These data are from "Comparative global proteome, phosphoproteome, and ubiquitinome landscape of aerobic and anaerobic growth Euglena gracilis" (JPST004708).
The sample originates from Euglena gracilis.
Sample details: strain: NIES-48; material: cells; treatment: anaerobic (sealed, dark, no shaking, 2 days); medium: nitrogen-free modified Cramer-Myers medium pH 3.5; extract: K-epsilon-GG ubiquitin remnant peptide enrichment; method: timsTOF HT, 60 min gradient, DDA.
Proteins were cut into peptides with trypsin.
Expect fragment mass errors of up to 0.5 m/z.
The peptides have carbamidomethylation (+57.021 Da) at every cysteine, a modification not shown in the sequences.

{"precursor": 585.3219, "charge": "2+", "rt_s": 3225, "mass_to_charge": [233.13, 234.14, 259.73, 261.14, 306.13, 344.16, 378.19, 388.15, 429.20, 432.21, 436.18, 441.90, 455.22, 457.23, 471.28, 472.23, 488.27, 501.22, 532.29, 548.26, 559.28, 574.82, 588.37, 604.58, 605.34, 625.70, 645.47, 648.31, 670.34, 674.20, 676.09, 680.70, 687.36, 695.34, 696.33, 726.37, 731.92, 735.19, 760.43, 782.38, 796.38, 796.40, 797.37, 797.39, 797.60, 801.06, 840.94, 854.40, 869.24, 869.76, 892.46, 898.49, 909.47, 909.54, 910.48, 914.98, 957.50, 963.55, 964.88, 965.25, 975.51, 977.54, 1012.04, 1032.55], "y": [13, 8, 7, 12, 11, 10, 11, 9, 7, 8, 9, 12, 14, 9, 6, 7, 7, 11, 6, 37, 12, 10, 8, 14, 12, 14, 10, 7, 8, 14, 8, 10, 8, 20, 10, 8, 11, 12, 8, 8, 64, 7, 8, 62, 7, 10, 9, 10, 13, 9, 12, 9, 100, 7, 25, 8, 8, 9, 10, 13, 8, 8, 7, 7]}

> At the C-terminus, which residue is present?
R, arginine.

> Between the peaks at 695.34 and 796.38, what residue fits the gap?
The separation is 101.04, consistent with threonine (T) at residue mass 101.05.

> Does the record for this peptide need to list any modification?
Negative.

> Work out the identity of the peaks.
306.13 y2+ +MR, 548.26 y4+ +LE, 695.34 y5+ +F, 796.38 y6+ +T, 909.47 y7+ +L, 455.22 y7++, 261.14 b2+ +FL, 892.46 y7-NH3+, 457.23 b4-H2O+, 977.54 b8-H2O+, 233.13 a2+, 696.33 y5+ M+1

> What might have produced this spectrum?
FLLTFLEMR (confident, 99%)

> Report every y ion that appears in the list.
y2, y4, y5, y6 and y7.

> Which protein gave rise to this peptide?
Small ribosomal subunit protein uS4c (rps4, P27418), residues 86 to 94.

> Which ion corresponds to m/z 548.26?
Ion: y4+. m/z: 548.26. Corresponds to the last 4 residues (LEMR), charge 1+.